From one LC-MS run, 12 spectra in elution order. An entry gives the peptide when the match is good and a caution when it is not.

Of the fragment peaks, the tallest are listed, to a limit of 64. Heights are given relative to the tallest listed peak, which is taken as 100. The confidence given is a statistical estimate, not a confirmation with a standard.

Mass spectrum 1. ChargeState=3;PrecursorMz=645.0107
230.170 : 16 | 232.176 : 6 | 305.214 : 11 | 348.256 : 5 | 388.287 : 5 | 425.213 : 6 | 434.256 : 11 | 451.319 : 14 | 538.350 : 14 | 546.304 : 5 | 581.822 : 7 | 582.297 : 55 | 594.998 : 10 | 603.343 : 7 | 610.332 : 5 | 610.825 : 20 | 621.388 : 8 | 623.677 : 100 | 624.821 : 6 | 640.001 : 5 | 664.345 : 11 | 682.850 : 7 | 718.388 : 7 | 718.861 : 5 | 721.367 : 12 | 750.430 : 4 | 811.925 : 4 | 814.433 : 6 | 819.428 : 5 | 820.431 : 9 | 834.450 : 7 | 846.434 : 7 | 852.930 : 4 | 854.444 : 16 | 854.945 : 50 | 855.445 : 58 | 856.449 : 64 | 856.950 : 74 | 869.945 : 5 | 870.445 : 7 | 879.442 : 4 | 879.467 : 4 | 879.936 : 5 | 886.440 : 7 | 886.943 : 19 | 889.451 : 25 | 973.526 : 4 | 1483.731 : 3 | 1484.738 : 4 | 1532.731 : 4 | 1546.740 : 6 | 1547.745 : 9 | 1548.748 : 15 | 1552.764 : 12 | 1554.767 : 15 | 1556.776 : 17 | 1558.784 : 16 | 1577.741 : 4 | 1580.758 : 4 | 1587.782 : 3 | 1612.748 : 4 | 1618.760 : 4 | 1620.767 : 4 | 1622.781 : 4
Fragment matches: y1 = 451.319 | y2 = 538.350 | y4 = 814.433 | b1 = 434.256 | b3 = 664.345 | b4 = 721.367 | b5 = 834.450 | b8^2 = 624.821 | y3-CH4SO = 621.388 | y4-CH4SO = 750.430 | y5-CH4SO = 879.467 | b6-NH3 = 973.526 | p-CH4SO^3 = 623.677 | cleaved tag = 305.214
Call: [TMTpro]-ETEGLRQ[Deamidated]EM[Oxidation]SK[TMTpro]
Confidence: highly likely
Modified residues: a TMTpro tag on the N-terminus, deamidation on Q7, oxidation on M9 and a TMTpro tag on K11
Elemental formula: C68[13C]14H139N17[15N]4O29S
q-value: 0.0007
From protein: Apolipoprotein A-I (APOA1, P02647)
Taxon: Homo sapiens
Measured neutral mass: 1932.010 Da

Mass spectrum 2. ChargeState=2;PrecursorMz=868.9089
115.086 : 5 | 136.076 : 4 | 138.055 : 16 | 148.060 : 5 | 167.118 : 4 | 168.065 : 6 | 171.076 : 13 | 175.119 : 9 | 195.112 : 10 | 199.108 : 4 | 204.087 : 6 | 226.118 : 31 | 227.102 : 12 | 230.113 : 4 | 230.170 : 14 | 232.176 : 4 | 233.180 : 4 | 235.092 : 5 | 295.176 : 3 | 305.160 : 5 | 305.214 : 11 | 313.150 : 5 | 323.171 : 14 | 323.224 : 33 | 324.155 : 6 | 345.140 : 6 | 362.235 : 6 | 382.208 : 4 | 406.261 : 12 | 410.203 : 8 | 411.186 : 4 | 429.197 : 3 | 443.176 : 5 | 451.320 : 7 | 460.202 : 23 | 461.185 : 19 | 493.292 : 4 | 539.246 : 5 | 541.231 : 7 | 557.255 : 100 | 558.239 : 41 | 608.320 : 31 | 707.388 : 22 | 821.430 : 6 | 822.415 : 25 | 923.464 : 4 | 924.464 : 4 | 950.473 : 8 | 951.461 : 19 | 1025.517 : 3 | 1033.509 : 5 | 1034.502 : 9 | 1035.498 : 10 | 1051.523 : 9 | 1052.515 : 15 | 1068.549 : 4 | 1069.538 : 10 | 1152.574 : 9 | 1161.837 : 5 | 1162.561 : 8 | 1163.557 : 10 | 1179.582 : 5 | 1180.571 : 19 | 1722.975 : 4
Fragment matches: y1 = 148.060 | y2 = 235.092 | y4 = 460.202 | y5 = 557.255 | b1 = 406.261 | b2 = 493.292 | b3 = 608.320 | b4 = 707.388 | b5 = 821.430 | b6 = 950.473 | b7 = 1051.523 | b8 = 1180.571 | y3-H2O = 345.140 | y4-NH3 = 443.176 | y5-H2O = 539.246 | b7-H2O = 1033.509 | b7-NH3 = 1034.502 | b8-H2O = 1162.561 | a8 = 1152.574 | internal PQS = 313.150 | internal PPQ = 323.171 | internal Q[Deamidated]PP = 324.155 | internal PPQS = 410.203 | cleaved tag = 305.214 | b7-NH3 M+1 = 1035.498 | b8-H2O M+1 = 1163.557
Call: [TMTpro]-TSDVNETQ[Deamidated]PPQSE
Confidence: about even
Could also be: [TMTpro]-TSDVN[Deamidated]ETQPPQSE (about even)
From protein: Myosin-10 (MYH10, P35580)
Taxon: Homo sapiens
Measured neutral mass: 1735.803 Da

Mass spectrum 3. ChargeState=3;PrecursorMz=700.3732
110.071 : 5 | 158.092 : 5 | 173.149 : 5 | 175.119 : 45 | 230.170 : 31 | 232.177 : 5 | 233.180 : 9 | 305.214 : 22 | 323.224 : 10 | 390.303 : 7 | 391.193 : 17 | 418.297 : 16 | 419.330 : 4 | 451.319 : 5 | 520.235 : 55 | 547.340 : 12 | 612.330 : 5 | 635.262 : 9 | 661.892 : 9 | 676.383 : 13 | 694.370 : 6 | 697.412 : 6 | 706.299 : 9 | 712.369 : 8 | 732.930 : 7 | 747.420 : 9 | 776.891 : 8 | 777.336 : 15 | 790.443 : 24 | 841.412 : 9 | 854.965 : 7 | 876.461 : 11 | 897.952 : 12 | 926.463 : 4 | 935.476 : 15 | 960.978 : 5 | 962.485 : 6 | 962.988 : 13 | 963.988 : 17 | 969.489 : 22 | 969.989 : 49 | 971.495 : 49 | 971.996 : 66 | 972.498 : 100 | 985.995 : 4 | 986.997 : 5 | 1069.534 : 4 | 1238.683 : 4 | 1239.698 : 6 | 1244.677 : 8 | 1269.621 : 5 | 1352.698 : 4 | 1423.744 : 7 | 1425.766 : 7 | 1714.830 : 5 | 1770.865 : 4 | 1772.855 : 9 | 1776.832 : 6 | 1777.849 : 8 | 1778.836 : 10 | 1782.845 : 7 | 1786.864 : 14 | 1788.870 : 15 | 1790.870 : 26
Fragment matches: y1 = 175.119 | y3 = 391.193 | y4 = 520.235 | y5 = 635.262 | y6 = 706.299 | y7 = 777.336 | y9 = 1352.698 | y10 = 1423.744 | y10^2 = 712.369 | y11^2 = 776.891 | y12^2 = 841.412 | b1 = 418.297 | b2 = 547.340 | b3 = 676.383 | b4 = 747.420 | b6^2 = 661.892 | b7^2 = 697.412 | b8^2 = 732.930 | b9^2 = 790.443 | b10^2 = 854.965 | y1-NH3 = 158.092 | a1 = 390.303 | p-H2O^3 = 694.370 | cleaved tag = 305.214
Call: [TMTpro]-LEEAE[Methyl]K[TMTpro]AADESER
Confidence: highly likely
Modified residues: a TMTpro tag on the N-terminus, methylation on E5 and a TMTpro tag on K6
Elemental formula: C76[13C]14H149N19[15N]4O33
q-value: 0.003
Measured neutral mass: 2098.098 Da

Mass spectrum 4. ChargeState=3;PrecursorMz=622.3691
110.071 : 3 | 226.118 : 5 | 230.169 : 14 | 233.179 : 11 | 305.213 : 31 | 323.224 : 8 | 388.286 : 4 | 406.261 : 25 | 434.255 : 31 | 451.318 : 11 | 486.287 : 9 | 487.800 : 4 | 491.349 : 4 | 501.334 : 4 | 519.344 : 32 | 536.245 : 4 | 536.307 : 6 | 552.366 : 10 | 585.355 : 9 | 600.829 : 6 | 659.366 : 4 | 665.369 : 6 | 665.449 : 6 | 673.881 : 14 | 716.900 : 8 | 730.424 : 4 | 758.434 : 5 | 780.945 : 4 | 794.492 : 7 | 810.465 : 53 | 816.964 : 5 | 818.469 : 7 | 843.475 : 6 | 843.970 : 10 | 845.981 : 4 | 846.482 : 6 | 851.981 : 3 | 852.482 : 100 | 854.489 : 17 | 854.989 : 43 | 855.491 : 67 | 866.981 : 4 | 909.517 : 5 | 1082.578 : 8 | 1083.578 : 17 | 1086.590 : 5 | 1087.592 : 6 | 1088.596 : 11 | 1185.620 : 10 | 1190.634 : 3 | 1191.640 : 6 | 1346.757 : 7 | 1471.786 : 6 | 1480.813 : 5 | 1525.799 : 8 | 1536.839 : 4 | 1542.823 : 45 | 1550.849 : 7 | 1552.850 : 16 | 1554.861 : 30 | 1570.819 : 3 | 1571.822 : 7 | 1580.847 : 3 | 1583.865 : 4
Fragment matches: y1 = 451.318 | y2 = 552.366 | y3 = 665.449 | y4 = 794.492 | y5 = 909.517 | y9 = 1346.757 | y9^2 = 673.881 | y10^2 = 730.424 | b1 = 406.261 | b2 = 519.344 | b7^2 = 536.307 | b8^2 = 600.829 | y9-NH3^2 = 665.369 | b2-H2O = 501.334 | a2 = 491.349 | cleaved tag = 305.213
Call: [TMTpro]-TLPPSRDELTK[TMTpro]
Confidence: almost certain
Modified residues: a TMTpro tag on the N-terminus and a TMTpro tag on K11
Elemental formula: C70[13C]14H143N17[15N]4O25
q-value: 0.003
Measured neutral mass: 1864.085 Da

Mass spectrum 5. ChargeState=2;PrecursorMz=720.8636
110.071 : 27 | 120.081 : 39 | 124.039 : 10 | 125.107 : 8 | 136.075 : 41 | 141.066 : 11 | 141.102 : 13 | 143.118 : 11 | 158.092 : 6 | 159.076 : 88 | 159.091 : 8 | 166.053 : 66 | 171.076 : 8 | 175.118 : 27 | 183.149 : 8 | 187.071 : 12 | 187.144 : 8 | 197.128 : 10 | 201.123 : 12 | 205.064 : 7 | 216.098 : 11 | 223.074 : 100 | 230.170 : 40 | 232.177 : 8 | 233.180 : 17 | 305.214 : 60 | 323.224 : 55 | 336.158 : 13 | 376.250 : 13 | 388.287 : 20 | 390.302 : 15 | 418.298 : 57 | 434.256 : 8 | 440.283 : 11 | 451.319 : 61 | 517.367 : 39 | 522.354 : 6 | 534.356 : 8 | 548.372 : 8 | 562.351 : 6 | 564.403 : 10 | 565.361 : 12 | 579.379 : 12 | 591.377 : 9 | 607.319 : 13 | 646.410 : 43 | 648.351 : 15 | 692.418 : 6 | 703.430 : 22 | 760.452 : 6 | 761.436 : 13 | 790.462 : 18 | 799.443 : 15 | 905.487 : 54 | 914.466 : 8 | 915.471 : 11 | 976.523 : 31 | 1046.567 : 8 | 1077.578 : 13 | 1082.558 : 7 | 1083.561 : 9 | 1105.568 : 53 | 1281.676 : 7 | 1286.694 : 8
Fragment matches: y1 = 166.053 | y2 = 223.074 | y3 = 336.158 | b1 = 418.298 | b2 = 517.367 | b3 = 646.410 | b4 = 703.430 | b5 = 790.462 | b6 = 905.487 | b7 = 976.523 | b8 = 1105.568 | y2-CH4SO = 159.076 | y2-H2O = 205.064 | a1 = 390.302 | a8 = 1077.578 | cleaved tag = 305.214
Call: [TMTpro]-IVEGSDAEIGM[Oxidation]
Confidence: almost certain
Modified residues: a TMTpro tag on the N-terminus and oxidation on M11
Elemental formula: C54[13C]7H102N12[15N]2O23S
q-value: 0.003
From protein: Prothrombin (F2, P00734)
Taxon: Homo sapiens
Measured neutral mass: 1439.713 Da

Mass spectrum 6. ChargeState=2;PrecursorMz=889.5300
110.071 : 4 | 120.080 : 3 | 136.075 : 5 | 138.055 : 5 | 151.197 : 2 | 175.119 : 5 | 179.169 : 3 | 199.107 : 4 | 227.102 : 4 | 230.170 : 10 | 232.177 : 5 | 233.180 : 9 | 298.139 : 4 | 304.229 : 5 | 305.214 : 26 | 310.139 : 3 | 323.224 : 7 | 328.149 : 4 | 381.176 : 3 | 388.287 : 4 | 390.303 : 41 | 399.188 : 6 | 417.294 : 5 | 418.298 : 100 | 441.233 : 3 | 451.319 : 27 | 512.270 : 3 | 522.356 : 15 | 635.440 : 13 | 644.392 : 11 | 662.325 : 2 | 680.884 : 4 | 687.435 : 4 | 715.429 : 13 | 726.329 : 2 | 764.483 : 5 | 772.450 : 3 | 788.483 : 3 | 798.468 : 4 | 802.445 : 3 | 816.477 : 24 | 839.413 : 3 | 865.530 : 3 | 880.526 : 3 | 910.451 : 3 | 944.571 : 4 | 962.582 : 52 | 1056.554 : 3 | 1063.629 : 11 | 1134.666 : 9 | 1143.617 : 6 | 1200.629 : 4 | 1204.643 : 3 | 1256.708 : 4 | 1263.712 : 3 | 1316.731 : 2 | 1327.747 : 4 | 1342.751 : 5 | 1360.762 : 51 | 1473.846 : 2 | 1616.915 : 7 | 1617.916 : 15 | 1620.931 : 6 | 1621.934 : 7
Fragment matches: nothing assigned
Call: no confident match
Measured neutral mass: 1777.045 Da

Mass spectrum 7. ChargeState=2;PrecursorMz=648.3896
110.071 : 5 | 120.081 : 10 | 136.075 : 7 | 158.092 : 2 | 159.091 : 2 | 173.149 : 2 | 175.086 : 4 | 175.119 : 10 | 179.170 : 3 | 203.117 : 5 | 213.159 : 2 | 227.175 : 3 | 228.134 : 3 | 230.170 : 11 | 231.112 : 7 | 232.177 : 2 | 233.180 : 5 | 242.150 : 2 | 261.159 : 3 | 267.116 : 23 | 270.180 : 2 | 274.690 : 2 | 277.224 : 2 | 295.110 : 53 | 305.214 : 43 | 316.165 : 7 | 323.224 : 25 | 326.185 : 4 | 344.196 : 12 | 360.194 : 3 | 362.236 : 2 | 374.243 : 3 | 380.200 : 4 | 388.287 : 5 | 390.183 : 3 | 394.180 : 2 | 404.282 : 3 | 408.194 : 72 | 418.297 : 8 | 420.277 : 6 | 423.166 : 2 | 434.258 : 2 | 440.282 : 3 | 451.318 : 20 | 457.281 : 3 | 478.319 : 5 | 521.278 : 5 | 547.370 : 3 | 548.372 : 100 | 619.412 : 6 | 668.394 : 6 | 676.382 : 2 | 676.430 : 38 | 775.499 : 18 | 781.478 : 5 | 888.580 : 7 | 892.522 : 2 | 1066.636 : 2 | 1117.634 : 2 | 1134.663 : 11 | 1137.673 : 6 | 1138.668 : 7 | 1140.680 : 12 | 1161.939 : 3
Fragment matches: y1 = 451.318 | y2 = 548.372 | y3 = 619.412 | y4 = 676.430 | y5 = 775.499 | y6 = 888.580 | b2 = 295.110 | b3 = 408.194 | b4 = 521.278 | b2-CH4SO = 231.112 | b3-CH4SO = 344.196 | b3-H2O = 390.183 | b4-CH4SO = 457.281 | a2 = 267.116 | a3 = 380.200 | internal LV = 213.159 | internal LL = 227.175 | internal VGA = 228.134 | internal FL = 261.159 | internal LVG = 270.180 | internal FLL = 374.243 | imm F = 120.081 | cleaved tag = 305.214
Call: M[Oxidation]FLLVGAPK[TMTpro]
Confidence: almost certain
Modified residues: oxidation on M1 and a TMTpro tag on K9
Elemental formula: C55[13C]7H103N11[15N]2O14S
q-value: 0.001
From protein: Integrin alpha-V (ITGAV, P06756)
Taxon: Homo sapiens
Measured neutral mass: 1294.765 Da

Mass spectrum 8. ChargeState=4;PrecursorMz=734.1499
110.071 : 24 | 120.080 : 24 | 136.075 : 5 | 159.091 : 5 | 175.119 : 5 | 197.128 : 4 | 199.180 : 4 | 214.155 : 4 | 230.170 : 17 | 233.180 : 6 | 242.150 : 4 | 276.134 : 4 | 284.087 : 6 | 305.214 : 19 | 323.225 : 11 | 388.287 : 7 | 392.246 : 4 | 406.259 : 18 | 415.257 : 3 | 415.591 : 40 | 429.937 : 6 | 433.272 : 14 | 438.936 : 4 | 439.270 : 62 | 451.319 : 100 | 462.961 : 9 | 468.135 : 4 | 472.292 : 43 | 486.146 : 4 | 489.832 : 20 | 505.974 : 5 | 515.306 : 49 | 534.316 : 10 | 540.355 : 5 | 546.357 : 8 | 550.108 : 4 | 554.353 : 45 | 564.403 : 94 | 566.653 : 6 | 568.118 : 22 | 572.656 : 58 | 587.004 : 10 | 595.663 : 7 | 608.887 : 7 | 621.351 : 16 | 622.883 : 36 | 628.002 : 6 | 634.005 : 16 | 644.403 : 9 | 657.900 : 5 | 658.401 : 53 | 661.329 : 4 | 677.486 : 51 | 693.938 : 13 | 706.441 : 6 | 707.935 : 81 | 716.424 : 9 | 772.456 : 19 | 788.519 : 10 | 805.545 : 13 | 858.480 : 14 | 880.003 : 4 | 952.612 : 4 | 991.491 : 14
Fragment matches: y1 = 451.319 | y2 = 564.403 | y3 = 677.486 | y4 = 805.545 | y5 = 952.612 | b1 = 433.272 | b2 = 546.357 | b3^2 = 489.832 | b4^2 = 554.353 | b5^2 = 622.883 | b5^3 = 415.591 | b6^2 = 658.401 | b6^3 = 439.270 | b7^2 = 707.935 | b7^3 = 472.292 | b8^2 = 772.456 | b8^3 = 515.306 | b10^2 = 858.480 | b10^3 = 572.656 | b12^2 = 991.491 | b12^3 = 661.329 | y4-NH3 = 788.519 | internal QL-CO = 214.155 | internal QL = 242.150 | internal FQ = 276.134 | imm H = 110.071 | imm F = 120.080 | cleaved tag = 305.214
Call: [TMTpro]-QLK[TMTpro]EHAVEGDC[Trioxidation]DFQLLK[TMTpro]
Confidence: highly likely
Modified residues: a TMTpro tag on the N-terminus, a TMTpro tag on K3, trioxidation on C11 and a TMTpro tag on K17
Elemental formula: C110[13C]21H212N26[15N]6O40S
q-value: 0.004
From protein: Alpha-2-HS-glycoprotein (AHSG, P02765)
Taxon: Homo sapiens
Measured neutral mass: 2932.570 Da

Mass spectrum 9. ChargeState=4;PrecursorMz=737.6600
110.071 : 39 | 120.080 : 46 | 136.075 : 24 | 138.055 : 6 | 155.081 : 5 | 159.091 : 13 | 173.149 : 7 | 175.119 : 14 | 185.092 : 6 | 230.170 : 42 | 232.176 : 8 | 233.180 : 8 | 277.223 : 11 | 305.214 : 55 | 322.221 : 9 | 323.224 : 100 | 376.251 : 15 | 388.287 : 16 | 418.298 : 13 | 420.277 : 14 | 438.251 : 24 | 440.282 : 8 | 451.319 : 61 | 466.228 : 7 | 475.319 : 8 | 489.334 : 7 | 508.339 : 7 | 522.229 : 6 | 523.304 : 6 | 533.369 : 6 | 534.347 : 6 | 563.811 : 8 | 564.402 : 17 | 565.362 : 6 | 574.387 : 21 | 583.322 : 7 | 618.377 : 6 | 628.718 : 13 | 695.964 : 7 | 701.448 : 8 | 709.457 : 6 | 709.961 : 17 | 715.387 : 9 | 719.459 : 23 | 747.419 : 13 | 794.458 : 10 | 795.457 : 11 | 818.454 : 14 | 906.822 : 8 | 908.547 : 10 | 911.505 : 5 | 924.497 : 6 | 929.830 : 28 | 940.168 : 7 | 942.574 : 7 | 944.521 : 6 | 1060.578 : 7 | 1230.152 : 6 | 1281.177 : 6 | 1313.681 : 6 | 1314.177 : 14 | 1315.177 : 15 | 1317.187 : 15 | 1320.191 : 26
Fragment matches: y1 = 451.319 | y2 = 565.362 | y6^2 = 563.811 | y10^2 = 944.521 | y15^2 = 1230.152 | b1 = 376.251 | b2 = 489.334 | b3 = 618.377 | b4 = 747.419 | b5 = 818.454 | b7 = 1060.578 | b11^2 = 911.505 | imm F = 120.080 | cleaved tag = 305.214
Call: [TMTpro]-ALEEALEAK[TMTpro]EEFERQ[Deamidated]NK[TMTpro]
Confidence: more likely than not
Could also be: [TMTpro]-ALEEALEAK[TMTpro]EEFERQN[Deamidated]K[TMTpro] (less likely)
From protein: Myosin-10 (MYH10, P35580)
Taxon: Homo sapiens
Measured neutral mass: 2946.611 Da

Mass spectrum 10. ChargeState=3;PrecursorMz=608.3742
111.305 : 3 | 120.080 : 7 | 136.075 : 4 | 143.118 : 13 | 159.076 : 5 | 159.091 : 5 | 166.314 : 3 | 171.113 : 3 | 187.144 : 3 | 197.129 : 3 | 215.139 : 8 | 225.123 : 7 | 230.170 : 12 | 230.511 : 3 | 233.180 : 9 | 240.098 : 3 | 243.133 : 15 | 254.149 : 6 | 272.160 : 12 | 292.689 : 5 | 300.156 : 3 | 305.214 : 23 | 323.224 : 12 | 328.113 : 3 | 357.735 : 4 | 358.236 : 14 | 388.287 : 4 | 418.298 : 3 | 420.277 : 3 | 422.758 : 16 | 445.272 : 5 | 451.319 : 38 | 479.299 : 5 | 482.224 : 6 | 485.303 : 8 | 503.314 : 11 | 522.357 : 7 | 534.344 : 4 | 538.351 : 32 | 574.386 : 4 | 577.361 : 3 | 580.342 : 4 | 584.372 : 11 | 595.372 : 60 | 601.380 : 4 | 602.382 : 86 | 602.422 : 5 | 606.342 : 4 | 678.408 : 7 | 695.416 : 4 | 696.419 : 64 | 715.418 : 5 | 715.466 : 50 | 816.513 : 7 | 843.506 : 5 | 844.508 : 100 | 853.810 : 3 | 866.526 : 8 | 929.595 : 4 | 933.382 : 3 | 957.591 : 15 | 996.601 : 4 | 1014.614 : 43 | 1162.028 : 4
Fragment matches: y1 = 451.319 | y2 = 538.351 | y3 = 595.372 | y4 = 696.419 | y6 = 866.526 | b2 = 503.314 | b3 = 602.382 | b4 = 715.466 | b5 = 844.508 | b6 = 957.591 | b7 = 1014.614 | y3-H2O = 577.361 | y4-H2O = 678.408 | b2-H2O = 485.303 | b3-H2O = 584.372 | b7-H2O = 996.601 | a3 = 574.386 | a5 = 816.513 | a6 = 929.595 | internal LG-CO = 143.118 | internal TG = 159.076 | internal LG = 171.113 | internal IT-CO = 187.144 | internal IT-H2O = 197.129 | internal IT = 215.139 | internal LE-H2O = 225.123 | internal LE = 243.133 | internal GIT-H2O = 254.149 | internal GIT = 272.160 | internal ELG = 300.156 | cleaved tag = 305.214
Call: [TMTpro]-PTVLELGITGSK[TMTpro]
Confidence: almost certain
Modified residues: a TMTpro tag on the N-terminus and a TMTpro tag on K12
Elemental formula: C70[13C]14H145N15[15N]4O24
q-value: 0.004
From protein: Serum paraoxonase/arylesterase 1 (PON1, P27169)
Taxon: Homo sapiens
Measured neutral mass: 1822.101 Da

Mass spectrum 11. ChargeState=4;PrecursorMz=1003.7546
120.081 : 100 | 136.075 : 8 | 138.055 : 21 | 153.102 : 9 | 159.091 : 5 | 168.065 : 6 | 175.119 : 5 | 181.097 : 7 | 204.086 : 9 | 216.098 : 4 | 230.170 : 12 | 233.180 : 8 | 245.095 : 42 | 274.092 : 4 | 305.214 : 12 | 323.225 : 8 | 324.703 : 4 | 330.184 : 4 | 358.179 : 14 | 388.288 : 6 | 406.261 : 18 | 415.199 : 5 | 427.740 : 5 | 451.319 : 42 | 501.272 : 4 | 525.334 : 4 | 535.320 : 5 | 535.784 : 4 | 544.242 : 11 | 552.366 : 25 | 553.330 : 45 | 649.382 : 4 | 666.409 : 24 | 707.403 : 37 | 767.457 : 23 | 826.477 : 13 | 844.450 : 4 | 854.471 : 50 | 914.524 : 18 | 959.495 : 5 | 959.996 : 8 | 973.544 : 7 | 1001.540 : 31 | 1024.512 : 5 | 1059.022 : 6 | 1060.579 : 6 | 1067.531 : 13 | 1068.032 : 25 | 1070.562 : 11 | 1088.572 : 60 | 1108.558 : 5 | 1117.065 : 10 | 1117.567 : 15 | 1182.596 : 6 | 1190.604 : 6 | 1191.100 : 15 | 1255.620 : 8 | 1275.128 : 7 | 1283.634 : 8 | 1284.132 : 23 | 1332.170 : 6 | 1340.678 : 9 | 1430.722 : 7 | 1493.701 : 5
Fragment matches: y1 = 451.319 | y2 = 552.366 | y3 = 666.409 | y4 = 767.457 | y5 = 914.524 | y13^2 = 844.450 | y15^2 = 959.495 | y17^2 = 1067.531 | y18^2 = 1117.065 | y19^2 = 1190.604 | y21^2 = 1283.634 | b1 = 406.261 | b2 = 553.330 | b4 = 707.403 | b5 = 854.471 | b6 = 1001.540 | b7 = 1088.572 | b20^2 = 1284.132 | y3-NH3 = 649.382 | y3-H2O^2 = 324.703 | y17-NH3^2 = 1059.022 | y18-NH3^2 = 1108.558 | b2-H2O = 535.320 | b7-H2O = 1070.562 | b20-H2O^2 = 1275.128 | a2 = 525.334 | a5 = 826.477 | a6 = 973.544 | a7 = 1060.579 | internal TN = 216.098 | internal PM[Oxidation] = 245.095 | internal PM[Oxidation]L = 358.179 | internal PM[Oxidation]LG = 415.199 | internal PM[Oxidation]LGE = 544.242 | imm F = 120.081 | cleaved tag = 305.214 | y15^2 M+1 = 959.996 | y17^2 M+1 = 1068.032 | y18^2 M+1 = 1117.567 | y19^2 M+1 = 1191.100
Call: [TMTpro]-TFPGFFSPM[Oxidation]LGEFVSETESRGSESGIFTNTK[TMTpro] picked at isotope +1
Confidence: more likely than not
Could also be: [TMTpro]-TFPGFFSP[Oxidation]MLGEFVSETESRGSESGIFTNTK[TMTpro] picked at isotope +1 (less likely)
From protein: Fibrinogen alpha chain (FGA, P02671)
Taxon: Homo sapiens
Measured neutral mass: 4010.989 Da (M+1 peak)

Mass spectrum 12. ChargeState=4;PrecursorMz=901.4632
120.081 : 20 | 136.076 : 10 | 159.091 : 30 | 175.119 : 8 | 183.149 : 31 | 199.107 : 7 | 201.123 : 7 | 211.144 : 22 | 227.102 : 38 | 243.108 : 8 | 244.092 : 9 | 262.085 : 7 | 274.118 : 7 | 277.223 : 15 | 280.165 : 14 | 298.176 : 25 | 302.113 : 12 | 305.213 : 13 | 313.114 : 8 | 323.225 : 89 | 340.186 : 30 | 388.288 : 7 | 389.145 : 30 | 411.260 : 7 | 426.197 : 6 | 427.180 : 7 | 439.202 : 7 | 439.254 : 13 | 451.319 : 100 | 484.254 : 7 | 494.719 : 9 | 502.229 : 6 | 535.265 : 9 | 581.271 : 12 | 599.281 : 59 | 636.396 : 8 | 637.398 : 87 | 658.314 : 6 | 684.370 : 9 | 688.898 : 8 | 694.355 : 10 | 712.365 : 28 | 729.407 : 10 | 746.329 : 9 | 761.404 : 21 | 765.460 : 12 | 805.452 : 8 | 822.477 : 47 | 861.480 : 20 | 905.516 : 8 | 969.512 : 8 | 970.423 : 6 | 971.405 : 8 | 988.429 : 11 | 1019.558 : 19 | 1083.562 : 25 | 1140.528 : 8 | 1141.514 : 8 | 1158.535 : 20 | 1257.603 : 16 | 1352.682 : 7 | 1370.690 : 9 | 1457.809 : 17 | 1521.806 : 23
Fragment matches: y1 = 451.319 | y2 = 637.398 | y3 = 765.460 | y4 = 822.477 | y5 = 969.512 | y6 = 1083.562 | y10 = 1521.806 | y10^2 = 761.404 | b2 = 244.092 | b7 = 746.329 | b9 = 988.429 | b11 = 1158.535 | b12 = 1257.603 | b13 = 1370.690 | y4-NH3 = 805.452 | y5-CH4SO = 905.516 | y6-CH4SO = 1019.558 | y10-CH4SO = 1457.809 | y10-CH4SO^2 = 729.407 | b3-H2O = 313.114 | b4-H2O = 426.197 | b4-NH3 = 427.180 | b9-H2O = 970.423 | b9-NH3 = 971.405 | b11-H2O = 1140.528 | b11-NH3 = 1141.514 | b13-H2O = 1352.682 | internal LP-CO = 183.149 | internal PE-CO = 199.107 | internal SL = 201.123 | internal LP = 211.144 | internal PE = 227.102 | internal QN = 243.108 | internal NM[Oxidation] = 262.085 | internal SW = 274.118 | internal PLS-H2O = 280.165 | internal PLS = 298.176 | internal WD = 302.113 | internal IPE = 340.186 | internal SWD = 389.145 | internal LPLS = 411.260 | internal PELV = 439.254 | internal QNQL = 484.254 | internal LSWD = 502.229 | internal PLSWD = 599.281 | internal PLSWDI = 712.365 | imm W = 159.091 | cleaved tag = 305.213
Call: QDSLSSQNQLGVLPLSWDIPELVNM[Oxidation]GQWK[TMTpro]
Confidence: highly likely
Modified residues: oxidation on M25 and a TMTpro tag on K29
Elemental formula: C154[13C]7H253N39[15N]2O50S
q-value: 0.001
From protein: Complement C3 (C3, P01024)
Taxon: Homo sapiens
Measured neutral mass: 3601.824 Da

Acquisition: The sample was sourced from Homo sapiens. Protein digestion was performed with trypsin. Spectra were recorded on Orbitrap Exploris 480 using HCD fragmentation.